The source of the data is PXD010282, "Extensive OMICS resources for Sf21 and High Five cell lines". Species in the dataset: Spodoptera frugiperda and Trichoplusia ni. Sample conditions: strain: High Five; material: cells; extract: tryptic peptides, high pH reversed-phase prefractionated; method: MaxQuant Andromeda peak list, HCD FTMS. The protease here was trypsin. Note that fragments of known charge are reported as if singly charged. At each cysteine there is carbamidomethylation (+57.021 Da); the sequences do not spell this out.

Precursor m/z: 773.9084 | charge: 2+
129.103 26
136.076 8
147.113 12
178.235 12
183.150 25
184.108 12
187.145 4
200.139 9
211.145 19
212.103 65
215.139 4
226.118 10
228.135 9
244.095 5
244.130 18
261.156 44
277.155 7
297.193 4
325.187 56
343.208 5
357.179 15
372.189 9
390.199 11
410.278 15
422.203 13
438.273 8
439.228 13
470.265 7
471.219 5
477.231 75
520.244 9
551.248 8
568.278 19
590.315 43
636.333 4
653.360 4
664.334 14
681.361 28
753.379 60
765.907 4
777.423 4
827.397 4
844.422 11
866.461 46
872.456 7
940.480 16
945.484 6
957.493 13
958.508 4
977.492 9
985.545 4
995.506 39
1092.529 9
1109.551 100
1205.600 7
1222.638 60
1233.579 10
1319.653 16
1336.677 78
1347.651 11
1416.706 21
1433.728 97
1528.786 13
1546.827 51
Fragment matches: 147.11 = y1 +K, 261.16 = y2 +N, 390.20 = y3 +E, 477.23 = y4 +S, 590.32 = y5 +L, 753.38 = y6 +Y, 866.46 = y7 +L, 995.51 = y8 +E, 1109.55 = y9 +N, 1222.64 = y10 +L, 1336.68 = y11 +N, 1433.73 = y12 +P, 211.15 = b2 +LP, 325.19 = b3 +N, 438.27 = b4 +L, 681.36 = b6 +NE, 129.10 = y1-18, 244.13 = y2-17, 372.19 = y3-18, 977.49 = y8-18, 1092.53 = y9-17, 1205.60 = y10-17, 1319.65 = y11-17, 1416.71 = y12-17, 664.33 = b6-17, 940.48 = b8-17, 183.15 = a2, 297.19 = a3, 410.28 = a4, 653.36 = a6, 184.11 = internal-PN-28, 200.14 = internal-NL-28, 212.10 = internal-PN, 228.14 = internal-NL, 244.10 = internal-NE, 277.16 = internal-LY, 357.18 = internal-LNE, 439.23 = internal-PNLN, 470.27 = internal-LNEL, 471.22 = internal-NLNE, 520.24 = internal-NELY, 136.08 = imm(Y)
Proposed peptides:
* LPNLNELYLSENK	secure, 99%
Modified residues: none
Mass error: -1.1 ppm
Intensity explained: 84%
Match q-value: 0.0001
Protein: Toll-like receptor 6 (LOC113498319, A0A7E5W1D5)
Protein positions: 881-893
Species: Trichoplusia ni
Order not fixed by the main ion series: none